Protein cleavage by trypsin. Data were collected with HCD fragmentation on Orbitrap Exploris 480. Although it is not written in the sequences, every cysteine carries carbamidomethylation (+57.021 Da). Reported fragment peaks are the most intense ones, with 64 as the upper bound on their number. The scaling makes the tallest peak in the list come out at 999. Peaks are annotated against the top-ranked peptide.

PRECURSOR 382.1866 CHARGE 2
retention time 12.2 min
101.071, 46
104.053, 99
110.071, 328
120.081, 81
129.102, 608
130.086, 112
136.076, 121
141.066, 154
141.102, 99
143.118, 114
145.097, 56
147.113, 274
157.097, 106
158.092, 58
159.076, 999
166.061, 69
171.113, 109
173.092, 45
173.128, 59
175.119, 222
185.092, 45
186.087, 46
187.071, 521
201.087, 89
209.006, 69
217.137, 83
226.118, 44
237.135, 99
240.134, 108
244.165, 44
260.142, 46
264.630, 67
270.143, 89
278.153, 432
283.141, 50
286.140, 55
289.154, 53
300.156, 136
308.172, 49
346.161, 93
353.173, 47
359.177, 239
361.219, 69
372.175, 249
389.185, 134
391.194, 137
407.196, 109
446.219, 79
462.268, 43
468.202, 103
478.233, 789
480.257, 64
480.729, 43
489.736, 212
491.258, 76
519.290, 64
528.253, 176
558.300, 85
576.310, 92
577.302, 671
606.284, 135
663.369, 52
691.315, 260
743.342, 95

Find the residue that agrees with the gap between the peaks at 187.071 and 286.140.
gap=99.069; residue=valine (V); residue mass=99.068

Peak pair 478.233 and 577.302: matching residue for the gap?
Here the gap is 99.069, a match for valine (V) with its residue mass of 99.068.

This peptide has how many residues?
7 amino acid residues.

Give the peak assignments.
y(1) +K: 147.11
y(2) +M: 278.15
y(3) +E: 407.20
y(4) +A: 478.23
y(5) +V: 577.30
y(5)²⁺: 289.15
b(2) +DA: 187.07
b(3) +V: 286.14
y(1)-H2O: 129.10
y(1)-NH3: 130.09
y(2)-H2O: 260.14
y(3)-H2O: 389.19
a(2): 159.08
int(AV-CO): 143.12
int(AV): 171.11
int(AE-CO): 173.09
int(AE): 201.09
int(VAE): 300.16
imm(M): 104.05

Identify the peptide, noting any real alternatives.
DAVAEMK
Probability: 0.98
Could also be: none

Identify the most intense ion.
m/z: 159.076 | Ion: a(2) | Description: the first 2 residues (DA), charge 1+, minus CO

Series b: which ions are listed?
b2 and b3.

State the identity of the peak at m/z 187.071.
The peak at m/z 187.071 is the ion b(2), which here means the first 2 residues (DA), charge 1+.